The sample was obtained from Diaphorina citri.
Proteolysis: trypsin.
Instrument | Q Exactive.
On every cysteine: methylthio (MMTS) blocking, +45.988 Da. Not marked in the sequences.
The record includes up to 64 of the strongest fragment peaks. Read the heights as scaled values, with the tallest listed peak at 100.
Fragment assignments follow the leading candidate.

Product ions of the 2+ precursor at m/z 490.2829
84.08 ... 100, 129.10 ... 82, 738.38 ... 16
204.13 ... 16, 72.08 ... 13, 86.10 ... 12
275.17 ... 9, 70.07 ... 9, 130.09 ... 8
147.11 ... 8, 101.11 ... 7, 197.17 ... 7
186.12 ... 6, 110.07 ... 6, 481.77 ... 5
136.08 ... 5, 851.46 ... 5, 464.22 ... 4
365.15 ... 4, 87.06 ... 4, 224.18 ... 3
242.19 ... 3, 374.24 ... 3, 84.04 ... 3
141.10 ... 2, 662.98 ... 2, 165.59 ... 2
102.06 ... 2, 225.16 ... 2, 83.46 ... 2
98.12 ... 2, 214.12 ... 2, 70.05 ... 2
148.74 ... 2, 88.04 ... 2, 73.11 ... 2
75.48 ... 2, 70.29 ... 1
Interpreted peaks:
  72.08 Imm-V
  84.08 Imm-K-NH3
  86.10 Imm-L/I
  87.06 Imm-N
  101.11 a1+
  129.10 y1-H2O+
  130.09 y1-NH3+
  136.08 Imm-Y
  147.11 y1+
  186.12 y2-H2O+
  204.13 y2+
  224.18 b2-H2O+
  225.16 b2-NH3+
  242.19 b2+
  275.17 y3+
  365.15 int. SYN
  374.24 y4+
  464.22 int. SYNV
  481.77 precursor-NH3++
  738.38 y7+
  851.46 y8+
Peptide: KLSYNVAGK 99%
Molecular formula: C44H74N12O13; Monoisotopic mass: 978.5498 Da; Error: +1.4 ppm; Explained intensity: 87%; Backbone bonds with an ion: 6 of 8; Protein: LOW QUALITY PROTEIN: apolipophorins-like (LOC103505251, A0A3Q0IJI9); Precursor neutral mass: 978.551 Da; Order not shown by the fragments: S3-N5